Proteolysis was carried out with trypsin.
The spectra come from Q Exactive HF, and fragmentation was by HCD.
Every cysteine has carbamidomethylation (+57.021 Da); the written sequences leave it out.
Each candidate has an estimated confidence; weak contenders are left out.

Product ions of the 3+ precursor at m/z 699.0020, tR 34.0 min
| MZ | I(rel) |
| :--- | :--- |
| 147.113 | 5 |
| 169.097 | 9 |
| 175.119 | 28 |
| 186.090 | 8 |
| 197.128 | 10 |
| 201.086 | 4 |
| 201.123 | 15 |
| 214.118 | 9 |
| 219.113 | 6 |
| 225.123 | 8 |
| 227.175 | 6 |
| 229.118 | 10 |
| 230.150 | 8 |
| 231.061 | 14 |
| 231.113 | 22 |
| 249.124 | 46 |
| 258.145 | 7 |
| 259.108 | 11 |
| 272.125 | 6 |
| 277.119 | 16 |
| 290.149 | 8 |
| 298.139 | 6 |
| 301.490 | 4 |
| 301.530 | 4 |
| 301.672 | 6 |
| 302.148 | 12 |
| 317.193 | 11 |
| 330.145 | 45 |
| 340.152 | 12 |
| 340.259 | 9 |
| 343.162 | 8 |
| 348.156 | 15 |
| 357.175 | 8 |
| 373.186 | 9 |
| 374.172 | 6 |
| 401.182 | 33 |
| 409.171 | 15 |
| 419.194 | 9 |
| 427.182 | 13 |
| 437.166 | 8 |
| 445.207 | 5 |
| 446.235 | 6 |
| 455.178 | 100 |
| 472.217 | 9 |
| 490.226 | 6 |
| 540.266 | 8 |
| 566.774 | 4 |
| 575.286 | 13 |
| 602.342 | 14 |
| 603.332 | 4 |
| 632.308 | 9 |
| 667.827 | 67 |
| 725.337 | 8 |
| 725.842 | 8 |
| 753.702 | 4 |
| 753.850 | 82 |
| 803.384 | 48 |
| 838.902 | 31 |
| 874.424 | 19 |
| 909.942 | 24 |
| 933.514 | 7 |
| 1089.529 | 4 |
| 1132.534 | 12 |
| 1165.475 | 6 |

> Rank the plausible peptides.
EFAAAVGDANPAYTDREAAR (secure, 99%)

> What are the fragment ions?
  169.097 PA internal
  175.119 y1
  201.086 EA internal
  214.118 AAA internal
  219.113 FA internal
  249.124 a2
  259.108 b2-H2O
  272.125 VGD internal
  277.119 b2
  290.149 FAA internal
  301.672 y5++
  317.193 y3
  330.145 b3-H2O
  343.162 AVGD internal
  348.156 b3
  373.186 TDR internal
  401.182 b4-H2O
  419.194 b4
  446.235 y4
  472.217 b5-H2O
  490.226 b5
  566.774 y10-NH3++
  575.286 y10++
  602.342 y5
  632.308 y11++
  667.827 y12++
  725.337 y13++
  725.842 y13++ isotope
  753.850 y14++
  803.384 y15++
  838.902 y16++
  874.424 y17++
  909.942 y18++
  1132.534 y10-NH3

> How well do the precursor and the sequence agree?
The calculated value is m/z 698.9995, and the resulting error is +3.6 ppm.